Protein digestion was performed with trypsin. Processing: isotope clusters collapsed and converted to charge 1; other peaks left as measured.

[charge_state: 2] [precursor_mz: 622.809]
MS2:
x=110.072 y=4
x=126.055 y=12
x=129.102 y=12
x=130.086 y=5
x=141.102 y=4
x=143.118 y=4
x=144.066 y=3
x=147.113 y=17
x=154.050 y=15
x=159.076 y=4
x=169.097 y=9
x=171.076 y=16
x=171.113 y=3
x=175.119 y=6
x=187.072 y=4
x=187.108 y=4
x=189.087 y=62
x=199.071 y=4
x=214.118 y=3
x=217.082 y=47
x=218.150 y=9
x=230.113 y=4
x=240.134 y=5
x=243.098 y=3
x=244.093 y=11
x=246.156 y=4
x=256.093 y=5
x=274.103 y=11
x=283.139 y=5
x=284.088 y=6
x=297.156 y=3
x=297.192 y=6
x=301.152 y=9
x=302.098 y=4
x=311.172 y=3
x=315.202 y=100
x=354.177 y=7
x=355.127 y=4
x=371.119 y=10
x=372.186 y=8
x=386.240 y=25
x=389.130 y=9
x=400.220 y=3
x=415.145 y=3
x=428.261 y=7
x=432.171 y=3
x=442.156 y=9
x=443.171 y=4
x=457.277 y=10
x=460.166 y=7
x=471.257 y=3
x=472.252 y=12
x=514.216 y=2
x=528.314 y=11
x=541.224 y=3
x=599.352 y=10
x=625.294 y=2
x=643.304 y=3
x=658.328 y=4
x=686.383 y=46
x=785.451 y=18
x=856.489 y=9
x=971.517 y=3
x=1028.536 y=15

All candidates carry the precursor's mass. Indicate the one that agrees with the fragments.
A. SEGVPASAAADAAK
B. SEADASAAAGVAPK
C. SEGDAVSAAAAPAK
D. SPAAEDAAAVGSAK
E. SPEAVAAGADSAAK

(C)
Matched b and y fragment ions: 6 for A, 4 for B, 16 for C, 2 for D and 2 for E.

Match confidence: secure, 99%
Fragment matches:
129.102  y1-H2O
130.086  y1-NH3
141.102  int. AP-CO
143.118  int. AV-CO
147.113  y1
159.076  int. SA
169.097  int. AP
171.113  int. AV
187.072  int. EG
187.108  int. VS
189.087  a2
199.071  b2-H2O
214.118  int. AAA
217.082  b2
218.150  y2
230.113  int. SAA
240.134  int. AAP
244.093  int. GDA
256.093  b3-H2O
274.103  b3
284.088  int. EGD-H2O
297.192  y3-H2O
301.152  int. SAAA
302.098  int. EGD
311.172  int. AAAP
315.202  y3
371.119  b4-H2O
386.240  y4
389.130  b4
432.171  a5
442.156  b5-H2O
457.277  y5
460.166  b5
528.314  y6
541.224  b6-H2O
599.352  y7
686.383  y8
785.451  y9
856.489  y10
971.517  y11
1028.536  y12